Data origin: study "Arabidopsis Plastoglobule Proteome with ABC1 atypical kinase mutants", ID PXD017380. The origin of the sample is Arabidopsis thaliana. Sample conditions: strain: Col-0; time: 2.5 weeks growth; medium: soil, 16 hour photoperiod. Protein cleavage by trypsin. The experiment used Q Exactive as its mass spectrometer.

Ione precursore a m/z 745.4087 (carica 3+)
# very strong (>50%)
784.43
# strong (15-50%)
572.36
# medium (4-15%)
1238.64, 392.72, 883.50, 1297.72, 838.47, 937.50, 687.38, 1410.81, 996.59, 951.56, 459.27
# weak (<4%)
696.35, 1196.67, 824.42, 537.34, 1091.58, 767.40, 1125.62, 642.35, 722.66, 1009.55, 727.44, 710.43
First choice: DGDLPVVQITAELVPDIVGQR
Probability correct: 99%
Could also be: n/a
Chemical formula: C98H164N26O33
Calculated mass: 2233.1954 Da
Mass error: +4.0 ppm
Explained intensity: 90%
Cleavages seen: 11 of 20
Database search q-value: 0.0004
Neutral mass: 2233.204 Da
Identified fragments:
459.27: y4
572.36: y5
687.38: y6
784.43: y7
392.72: y7^2+
883.50: y8
996.59: y9
1125.62: y10
1196.67: y11
1297.72: y12
1410.81: y13
696.35: b7
824.42: b8
937.50: b9
1238.64: b12
767.40: y7-NH3
1091.58: b11-H2O
537.34: internal PVVQI